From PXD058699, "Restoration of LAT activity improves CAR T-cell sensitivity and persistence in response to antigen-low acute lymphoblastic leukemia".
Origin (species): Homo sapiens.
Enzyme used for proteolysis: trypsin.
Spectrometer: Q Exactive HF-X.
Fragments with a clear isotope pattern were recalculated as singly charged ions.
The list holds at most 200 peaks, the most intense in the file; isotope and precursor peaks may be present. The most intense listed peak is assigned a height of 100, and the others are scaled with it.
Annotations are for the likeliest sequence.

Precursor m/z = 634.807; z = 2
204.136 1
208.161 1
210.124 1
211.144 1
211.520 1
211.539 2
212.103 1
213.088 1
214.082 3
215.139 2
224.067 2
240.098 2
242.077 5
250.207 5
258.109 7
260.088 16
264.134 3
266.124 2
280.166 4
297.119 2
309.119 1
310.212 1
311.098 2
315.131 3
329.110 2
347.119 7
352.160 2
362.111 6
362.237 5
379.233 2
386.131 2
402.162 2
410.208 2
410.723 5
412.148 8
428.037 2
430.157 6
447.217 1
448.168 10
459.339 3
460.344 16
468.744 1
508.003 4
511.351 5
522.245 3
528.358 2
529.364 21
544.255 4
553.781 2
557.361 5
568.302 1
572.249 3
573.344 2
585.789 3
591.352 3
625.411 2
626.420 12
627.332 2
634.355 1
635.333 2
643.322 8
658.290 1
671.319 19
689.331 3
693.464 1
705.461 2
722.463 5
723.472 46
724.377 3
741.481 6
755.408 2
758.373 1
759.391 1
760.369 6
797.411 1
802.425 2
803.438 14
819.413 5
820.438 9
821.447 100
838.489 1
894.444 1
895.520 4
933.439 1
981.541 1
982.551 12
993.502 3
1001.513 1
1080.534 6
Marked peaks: y2 (250.207) | y4 (460.344) | y5 (627.332) | y7 (821.447) | y8 2+ (468.744) | y9 (993.502) | y10 (1080.534) | b5 (448.168) | y5-H3PO4 (529.364) | y6-H3PO4 (626.420) | y7-H3PO4 (723.472) | y7-H2O (803.438) | y7-H3PO4 2+ (362.237) | y8-H3PO4 (838.489) | y9-H3PO4 (895.520) | y10-H3PO4 (982.551) | b3-H2O (258.109) | b4-H2O (315.131) | b5-H2O (430.157) | int. PL (211.144) | int. DP (213.088) | int. SGD-H2O (242.077) | int. SGD (260.088) | int. PLV (310.212) | int. SSGD (347.119) | int. PPS(ph) (362.111) | int. PPS(ph)PL (572.249) | int. PPS(ph)PLV (671.319)
Putative peptide: TSSGDPPS(ph)PLVK(+4)
Match confidence: 0.99
Close rivals: none close
Formula: C51H82[2H]4N13O22P | Bond coverage: 7 of 11 | Source protein: Cell division cycle-associated protein 3 (CDCA3, Q99618) | Position in protein: 80-91 | Species: Homo sapiens | Order not shown by the fragments: T1-S2, P9-L10, V11-K12